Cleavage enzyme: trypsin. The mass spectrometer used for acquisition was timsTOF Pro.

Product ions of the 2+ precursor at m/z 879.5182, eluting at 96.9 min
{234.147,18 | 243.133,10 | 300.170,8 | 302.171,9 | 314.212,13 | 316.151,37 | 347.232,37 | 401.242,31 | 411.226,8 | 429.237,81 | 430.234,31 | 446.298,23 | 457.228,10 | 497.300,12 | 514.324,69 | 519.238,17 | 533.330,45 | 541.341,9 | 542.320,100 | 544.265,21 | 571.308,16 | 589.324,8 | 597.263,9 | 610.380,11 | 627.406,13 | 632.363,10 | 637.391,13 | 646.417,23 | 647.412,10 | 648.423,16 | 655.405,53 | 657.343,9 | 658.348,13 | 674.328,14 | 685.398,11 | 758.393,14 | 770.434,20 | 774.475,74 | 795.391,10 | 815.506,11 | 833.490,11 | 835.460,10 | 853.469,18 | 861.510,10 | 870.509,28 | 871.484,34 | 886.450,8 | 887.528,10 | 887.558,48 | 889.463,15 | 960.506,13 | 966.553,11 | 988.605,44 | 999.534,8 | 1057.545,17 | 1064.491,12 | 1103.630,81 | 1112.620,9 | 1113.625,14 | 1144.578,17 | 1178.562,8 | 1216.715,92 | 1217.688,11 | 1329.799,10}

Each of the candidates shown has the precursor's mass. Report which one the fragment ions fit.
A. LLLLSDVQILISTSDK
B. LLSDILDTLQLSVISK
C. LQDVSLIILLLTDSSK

Best fit: B

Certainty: near certain, 99%
Peak labels: 234.147 y2, 314.212 b3, 316.151 int LSD, 347.232 y3, 401.242 a4, 411.226 b4-H2O, 429.237 b4, 446.298 y4, 457.228 int DILD, 514.324 a5, 533.330 y5, 542.320 b5, 627.406 a6, 637.391 b6-H2O, 646.417 y6, 655.405 b6, 770.434 b7, 774.475 y7, 853.469 b8-H2O, 870.509 precursor-H2O(2+), 871.484 b8, 887.558 y8, 966.553 b9-H2O, 988.605 y9, 1103.630 y10, 1112.620 b10, 1216.715 y11, 1329.799 y12